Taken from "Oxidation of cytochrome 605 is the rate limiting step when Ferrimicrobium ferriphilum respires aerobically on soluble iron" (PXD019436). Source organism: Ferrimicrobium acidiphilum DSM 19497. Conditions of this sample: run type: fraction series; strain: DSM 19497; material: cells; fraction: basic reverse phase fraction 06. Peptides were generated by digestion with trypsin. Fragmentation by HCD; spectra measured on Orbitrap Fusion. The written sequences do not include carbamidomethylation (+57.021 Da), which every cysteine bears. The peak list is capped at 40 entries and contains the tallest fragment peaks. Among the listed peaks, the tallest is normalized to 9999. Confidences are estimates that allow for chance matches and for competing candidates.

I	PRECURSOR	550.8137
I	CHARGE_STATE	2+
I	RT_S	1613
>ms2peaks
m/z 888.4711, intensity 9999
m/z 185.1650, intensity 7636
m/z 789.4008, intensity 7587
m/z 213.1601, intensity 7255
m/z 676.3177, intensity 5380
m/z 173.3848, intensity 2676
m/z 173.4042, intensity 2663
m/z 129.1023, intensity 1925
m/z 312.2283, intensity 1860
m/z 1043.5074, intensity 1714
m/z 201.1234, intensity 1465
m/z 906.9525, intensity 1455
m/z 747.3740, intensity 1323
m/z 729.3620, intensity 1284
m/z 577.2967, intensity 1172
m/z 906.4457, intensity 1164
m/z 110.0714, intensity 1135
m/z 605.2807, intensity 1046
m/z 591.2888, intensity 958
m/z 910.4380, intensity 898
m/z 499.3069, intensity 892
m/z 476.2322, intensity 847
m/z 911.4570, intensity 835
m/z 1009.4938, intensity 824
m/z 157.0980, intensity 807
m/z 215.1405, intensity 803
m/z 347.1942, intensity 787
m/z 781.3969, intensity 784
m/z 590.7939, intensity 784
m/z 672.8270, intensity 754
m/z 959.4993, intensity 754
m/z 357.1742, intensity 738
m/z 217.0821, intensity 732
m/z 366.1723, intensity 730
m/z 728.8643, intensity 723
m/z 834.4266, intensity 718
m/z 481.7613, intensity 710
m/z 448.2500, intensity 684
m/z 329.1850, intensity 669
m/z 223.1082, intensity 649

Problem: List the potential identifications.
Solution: VLVLAQ[+0.9840]EEAK - near certain, 99%

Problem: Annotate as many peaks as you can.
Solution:
  888.4711 y8
  185.1650 a2
  789.4008 y7
  213.1601 b2
  676.3177 y6
  129.1023 y1-H2O
  312.2283 b3
  201.1234 y2-NH3
  605.2807 y5
  476.2322 y4
  347.1942 y3
  329.1850 y3-H2O

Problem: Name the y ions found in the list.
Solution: y3, y4, y5, y6, y7 and y8.

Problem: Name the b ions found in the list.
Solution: b2 and b3.